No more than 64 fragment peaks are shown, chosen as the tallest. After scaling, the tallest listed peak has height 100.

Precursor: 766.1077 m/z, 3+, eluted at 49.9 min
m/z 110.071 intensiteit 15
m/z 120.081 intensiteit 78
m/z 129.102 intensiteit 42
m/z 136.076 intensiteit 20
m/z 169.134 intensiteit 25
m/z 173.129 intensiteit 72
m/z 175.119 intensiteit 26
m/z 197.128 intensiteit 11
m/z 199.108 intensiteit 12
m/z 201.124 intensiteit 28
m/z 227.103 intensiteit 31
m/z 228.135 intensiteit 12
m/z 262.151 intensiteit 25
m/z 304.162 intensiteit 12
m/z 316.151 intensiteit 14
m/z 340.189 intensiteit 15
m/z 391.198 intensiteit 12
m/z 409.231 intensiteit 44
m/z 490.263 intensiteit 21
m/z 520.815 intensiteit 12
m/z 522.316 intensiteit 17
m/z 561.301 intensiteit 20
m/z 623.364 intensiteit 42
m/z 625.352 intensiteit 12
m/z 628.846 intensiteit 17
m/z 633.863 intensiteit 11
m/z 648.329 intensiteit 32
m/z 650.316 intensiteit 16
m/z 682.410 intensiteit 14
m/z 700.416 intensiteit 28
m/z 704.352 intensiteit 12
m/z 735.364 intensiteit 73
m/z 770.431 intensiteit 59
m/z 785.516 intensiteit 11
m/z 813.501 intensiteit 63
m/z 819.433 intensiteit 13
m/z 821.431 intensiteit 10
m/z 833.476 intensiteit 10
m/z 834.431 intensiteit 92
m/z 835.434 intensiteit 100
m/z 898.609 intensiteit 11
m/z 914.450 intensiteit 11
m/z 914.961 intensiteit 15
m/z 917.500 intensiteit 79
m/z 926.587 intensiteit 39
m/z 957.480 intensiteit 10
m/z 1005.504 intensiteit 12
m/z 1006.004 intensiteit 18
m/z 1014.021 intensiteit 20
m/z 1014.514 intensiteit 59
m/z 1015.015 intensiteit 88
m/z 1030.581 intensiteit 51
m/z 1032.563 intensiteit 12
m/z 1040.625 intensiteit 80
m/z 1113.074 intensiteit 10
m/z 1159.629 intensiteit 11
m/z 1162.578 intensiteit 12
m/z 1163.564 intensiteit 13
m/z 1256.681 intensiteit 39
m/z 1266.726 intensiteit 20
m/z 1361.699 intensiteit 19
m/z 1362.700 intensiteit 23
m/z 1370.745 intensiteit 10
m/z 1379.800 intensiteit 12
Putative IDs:
1. LRPVFSIINPELFFTLPHR	99%
Calculated mass: 2295.2892 Da
Share of listed intensity explained: 47%
Cleavages seen: 12 of 18
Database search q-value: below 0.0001
Protein: Iron-containing alcohol dehydrogenase (Amuc_1566, B2ULK0)
Location: 169-187
Organism: Akkermansia muciniphila
Measured neutral mass: 2295.301 Da
What each peak is: immonium H at 110.071 | immonium F at 120.081 | internal-PV-CO at 169.134 | y1+ at 175.119 | internal-PV at 197.128 | internal-PE-CO at 199.108 | internal-PE at 227.103 | internal-IN at 228.135 | internal-PEL at 340.189 | y3+ at 409.231 | b9++ at 520.815 | y4+ at 522.316 | y5+ at 623.364 | b11-NH3++ at 625.352 | y10++ at 628.846 | b11++ at 633.863 | b6-H2O+ at 682.410 | b6+ at 700.416 | y6+ at 770.431 | b7+ at 813.501 | y7+ at 917.500 | b8+ at 926.587 | y8+ at 1030.581 | b9+ at 1040.625 | y9+ at 1159.629 | y10+ at 1256.681 | b11+ at 1266.726 | b12+ at 1379.800
Looks chimeric with: SLDAYLRMPDVVKFFENPVVSSAVESR, 4+, precursor 764.65. Ions: b2+ at 201.124 | y2+ at 262.151 | b3+ at 316.151 | y4+ at 490.263 | y5+ at 561.301 | y6+ at 648.329 | y7+ at 735.364 | b7+ at 819.433 | y8+ at 834.431

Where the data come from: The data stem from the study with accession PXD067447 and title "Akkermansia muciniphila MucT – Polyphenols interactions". Material from Akkermansia muciniphila ATCC BAA-835 was analysed. Sample details: strain: MucT (ATCC BAA-835); material: cells; medium: basal medium; treatment: vehicle control; time: 12 h. Proteins were digested with trypsin. Spectra were acquired by HCD fragmentation; the instrument was Orbitrap Exploris 480.